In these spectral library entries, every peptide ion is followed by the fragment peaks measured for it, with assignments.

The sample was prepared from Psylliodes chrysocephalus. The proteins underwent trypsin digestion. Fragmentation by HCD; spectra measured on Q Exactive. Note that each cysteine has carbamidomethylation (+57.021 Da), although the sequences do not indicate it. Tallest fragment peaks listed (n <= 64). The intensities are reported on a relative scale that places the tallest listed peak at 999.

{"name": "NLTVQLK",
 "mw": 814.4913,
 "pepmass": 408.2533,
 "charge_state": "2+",
 "peaks": [[86.10, 999, "imm(L/I)"], [359.19, 985], [200.14, 835, "a2"], [113.07, 728], [161.07, 647], [189.07, 581], [72.08, 575, "imm(V)"], [157.13, 544], [147.11, 290, "y1"], [529.30, 288], [588.37, 286, "y5"], [632.36, 239], [628.37, 231], [398.74, 220], [88.04, 215], [197.13, 215], [185.13, 203], [391.23, 202], [228.13, 196, "b2"], [573.34, 184], [129.10, 166, "y1-H2O"], [183.11, 165], [196.14, 143], [136.08, 140], [260.20, 135, "y2"], [175.12, 127], [533.29, 126], [418.27, 125], [214.16, 123], [329.18, 117, "b3"], [130.09, 111, "y1-NH3"], [487.32, 110, "y4"], [70.07, 92], [201.12, 89], [341.18, 87], [388.26, 86, "y3"], [87.06, 84, "a1"], [84.08, 84, "imm(K-NH3)"], [182.08, 83], [262.14, 81], [387.27, 80], [199.18, 78], [502.30, 78], [371.23, 76, "y3-NH3"], [211.11, 73, "b2-NH3"], [101.07, 68, "imm(Q)"], [472.27, 68], [314.69, 65], [294.18, 65], [155.12, 63], [288.20, 62], [269.11, 61], [213.09, 59], [304.18, 58], [228.64, 57], [120.08, 56], [187.14, 55], [324.19, 55], [225.12, 54], [224.14, 54], [74.06, 54, "imm(T)"], [141.07, 50], [203.12, 50], [367.68, 49]]}
Probability correct: 0.98

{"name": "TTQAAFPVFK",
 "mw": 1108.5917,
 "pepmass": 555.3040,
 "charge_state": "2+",
 "peaks": [[490.30, 999, "y4"], [120.08, 993, "imm(F)"], [86.10, 838], [779.44, 579, "y7"], [175.11, 578, "a2"], [445.25, 569], [101.07, 539, "imm(Q)"], [203.10, 447, "b2"], [294.18, 433, "y2"], [130.09, 425, "y1-NH3"], [708.41, 373, "y6"], [185.09, 316, "b2-H2O"], [637.37, 255, "y5"], [84.05, 237, "imm(Q-NH3)"], [157.10, 234], [890.48, 233, "y8-NH3"], [147.11, 230, "y1"], [491.20, 227], [104.05, 212], [129.10, 205, "y1-H2O"], [313.15, 189, "b3-H2O"], [907.51, 187, "y8"], [84.08, 155, "imm(K-NH3)"], [230.11, 150, "internal TQ"], [110.07, 148], [197.13, 140, "internal PV"], [344.20, 128, "internal FPV"], [533.24, 128], [200.10, 122, "internal QA"], [235.11, 122], [524.29, 120], [722.32, 118], [169.13, 115, "internal PV-CO"], [712.41, 102], [908.50, 100], [187.14, 90], [546.74, 88], [215.14, 88], [159.08, 88], [217.14, 83], [136.08, 82], [966.51, 82], [476.26, 81], [258.09, 80], [119.08, 79], [402.20, 72, "b4"], [172.11, 71, "internal QA-CO"], [276.17, 71, "y2-H2O"], [217.10, 70], [835.40, 70], [141.07, 70], [895.41, 69], [319.16, 68], [331.16, 67, "b3"], [112.08, 67], [401.18, 66], [333.09, 66], [204.13, 63], [440.68, 62], [607.29, 62], [469.19, 62], [782.33, 61], [552.29, 60], [432.24, 60]]}
Probability correct: 0.99

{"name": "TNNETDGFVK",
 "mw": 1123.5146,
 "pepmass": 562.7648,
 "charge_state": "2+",
 "peaks": [[244.09, 999], [216.10, 769, "b2"], [341.22, 592], [909.43, 574, "y8"], [666.35, 456, "y6"], [783.43, 418], [147.11, 372, "y1"], [450.27, 264, "y4"], [133.06, 263], [795.39, 241, "y7"], [246.18, 228, "y2"], [565.30, 225, "y5"], [187.14, 223], [129.07, 221], [199.07, 209, "b2-NH3"], [882.50, 181], [130.09, 162, "y1-NH3"], [171.08, 157], [129.10, 154, "y1-H2O"], [227.07, 129], [545.73, 126], [188.10, 124, "a2"], [198.09, 124, "b2-H2O"], [313.11, 122, "b3-NH3"], [554.32, 95], [244.16, 94], [87.06, 91, "imm(N)"], [226.08, 90], [343.16, 90], [455.26, 88], [892.40, 87, "y8-NH3"], [181.06, 84], [330.14, 84, "b3"], [88.04, 81, "imm(D)"], [113.03, 75], [84.04, 73, "imm(E-H2O)"], [172.07, 70], [536.73, 68], [84.08, 67, "imm(K-NH3)"], [397.13, 65], [682.38, 64], [486.21, 63], [495.21, 60], [989.41, 60], [1034.43, 59], [459.18, 59, "b4"], [229.09, 57, "internal NN"], [777.37, 57, "y7-H2O"], [425.13, 56], [442.15, 37, "b4-NH3"], [86.10, 36], [527.73, 35], [393.25, 35, "y3"], [215.14, 35], [1006.44, 33, "y9-NH3"], [554.24, 32], [173.13, 31], [875.37, 30], [247.11, 30], [1023.47, 29, "y9"], [201.12, 28], [320.12, 27, "internal DGF"], [421.17, 27, "internal TDGF"], [144.08, 26]]}
Probability correct: 0.99

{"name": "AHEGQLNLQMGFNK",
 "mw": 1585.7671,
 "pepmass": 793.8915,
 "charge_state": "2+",
 "peaks": [[209.10, 999, "b2"], [338.15, 407, "b3"], [1378.68, 351, "y12"], [1249.63, 248, "y11"], [192.08, 216], [758.37, 214, "y13^2+"], [261.16, 210, "y2"], [596.29, 189, "y5"], [465.25, 172, "y4"], [181.11, 167, "a2"], [785.38, 156, "p-NH3^2+"], [776.37, 148], [129.10, 140, "y1-H2O"], [951.47, 128, "y8"], [523.23, 123, "b5"], [991.49, 120, "b9"], [750.35, 108, "b7"], [166.06, 106], [1064.55, 104, "y9"], [636.31, 100, "b6"], [724.35, 100, "y6"], [863.44, 78, "b8"], [110.07, 77, "imm(H)"], [1122.54, 73, "b10"], [837.43, 72, "y7"], [226.12, 70], [784.88, 69, "p-H2O^2+"], [147.11, 69, "y1"], [320.14, 67, "b3-H2O"], [244.13, 64, "y2-NH3"], [395.17, 59, "b4"], [120.08, 59, "imm(F)"], [1361.65, 53, "y12-NH3"], [1179.57, 52, "b11"], [707.32, 51, "y6-NH3"], [412.19, 51], [408.22, 48, "y3"], [1326.64, 47, "b12"], [434.26, 43], [130.09, 42, "y1-NH3"], [267.11, 42, "internal HE"], [1232.60, 41, "y11-NH3"], [1360.65, 36, "y12-H2O"], [136.09, 36], [1192.61, 35, "y10"], [608.31, 34, "a6"], [775.38, 33], [763.86, 29], [1440.66, 28, "b13"], [749.85, 28, "y13-NH3^2+"], [664.34, 27], [763.37, 26], [749.37, 25, "y13-H2O^2+"], [516.28, 25], [1327.61, 24], [164.08, 24], [305.12, 23], [547.34, 22], [1362.63, 21], [713.49, 20], [1180.55, 15], [247.14, 15], [352.13, 15], [835.43, 15]]}
Probability correct: 0.99